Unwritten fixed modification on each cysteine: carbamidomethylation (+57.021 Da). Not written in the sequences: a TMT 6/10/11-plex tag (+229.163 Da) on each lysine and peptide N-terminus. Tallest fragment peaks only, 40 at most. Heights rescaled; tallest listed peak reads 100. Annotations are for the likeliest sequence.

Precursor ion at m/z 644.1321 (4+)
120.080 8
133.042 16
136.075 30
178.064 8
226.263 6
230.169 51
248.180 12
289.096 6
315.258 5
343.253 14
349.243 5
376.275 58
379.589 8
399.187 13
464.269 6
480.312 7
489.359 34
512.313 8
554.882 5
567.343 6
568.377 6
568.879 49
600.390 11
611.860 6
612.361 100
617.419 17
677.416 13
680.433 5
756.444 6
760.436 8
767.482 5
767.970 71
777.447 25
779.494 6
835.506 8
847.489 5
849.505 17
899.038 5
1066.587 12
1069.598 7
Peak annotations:
* 133.042 = C(cam) immonium
* 136.075 = Y immonium
* 230.169 = whole tag
* 289.096 = internal-CQ
* 315.258 = a1
* 343.253 = b1
* 376.275 = y1
* 379.589 = b6^3+
* 399.187 = internal-PSVD
* 480.312 = b2
* 489.359 = y2
* 512.313 = b10^3+
* 567.343 = b3
* 568.879 = b6^2+
* 600.390 = y3-NH3
* 617.419 = y3
* 680.433 = b4
* 767.970 = b10^2+
* 777.447 = y4
* 779.494 = b5
* 849.505 = b11^2+
* 899.038 = b12^2+
Putative peptide: LHSLVKPSVDYVCQLK [0.99]
PTMs: only the fixed ones
Chemical formula: C109[13C]12H200N25[15N]3O30S
Calculated monoisotopic mass: 2572.5020 Da
Mass error: -1.0 ppm
Explained intensity: 67%
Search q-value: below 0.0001

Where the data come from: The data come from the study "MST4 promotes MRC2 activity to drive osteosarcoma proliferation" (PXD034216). The sample derives from Homo sapiens. Recorded for this sample: strain: SaOS-2; material: osteosarcoma cells; tmt mix: MST4 overexpression and empty vector control, three replicates each. Protease used: trypsin. The measurements used Orbitrap Fusion as the mass spectrometer and HCD for fragmentation.